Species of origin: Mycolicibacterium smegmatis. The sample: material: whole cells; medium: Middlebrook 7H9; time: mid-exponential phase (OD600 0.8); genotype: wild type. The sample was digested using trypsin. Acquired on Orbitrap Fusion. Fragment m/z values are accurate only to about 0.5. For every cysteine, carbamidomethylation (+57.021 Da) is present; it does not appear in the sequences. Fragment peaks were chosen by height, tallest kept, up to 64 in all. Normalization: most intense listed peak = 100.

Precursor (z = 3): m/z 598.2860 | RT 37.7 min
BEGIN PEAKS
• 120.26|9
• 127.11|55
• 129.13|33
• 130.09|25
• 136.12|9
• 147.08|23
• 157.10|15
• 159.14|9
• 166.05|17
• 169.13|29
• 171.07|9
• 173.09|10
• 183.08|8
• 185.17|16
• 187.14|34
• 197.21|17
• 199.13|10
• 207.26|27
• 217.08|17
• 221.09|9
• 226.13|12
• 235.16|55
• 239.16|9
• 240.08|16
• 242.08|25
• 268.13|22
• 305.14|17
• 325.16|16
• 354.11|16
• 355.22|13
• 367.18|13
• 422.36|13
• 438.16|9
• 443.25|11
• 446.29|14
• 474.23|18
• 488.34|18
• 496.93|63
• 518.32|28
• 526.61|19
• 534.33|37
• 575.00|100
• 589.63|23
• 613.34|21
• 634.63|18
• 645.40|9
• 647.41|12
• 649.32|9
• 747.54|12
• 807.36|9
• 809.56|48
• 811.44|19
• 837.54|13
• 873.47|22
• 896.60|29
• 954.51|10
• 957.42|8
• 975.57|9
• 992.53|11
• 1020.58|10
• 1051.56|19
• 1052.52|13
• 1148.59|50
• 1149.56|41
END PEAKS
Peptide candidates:
- GPQQPHPPFCIGGSGEK (very high)
Modifications: only the fixed ones
Mass error: -0.0 ppm
Explained intensity: 33%
Ion assignments:
* 147.08 = y1
* 239.16 = y5^2
* 534.33 = y6
* 647.41 = y7
* 807.36 = y8
* 954.51 = y9
* 1051.56 = y10
* 526.61 = y10^2
* 1148.59 = y11
* 575.00 = y11^2
* 645.40 = b6
* 129.13 = y1-18
* 127.11 = a2
* 120.26 = imm. F
* 1052.52 = y10 13C
* 1149.56 = y11 13C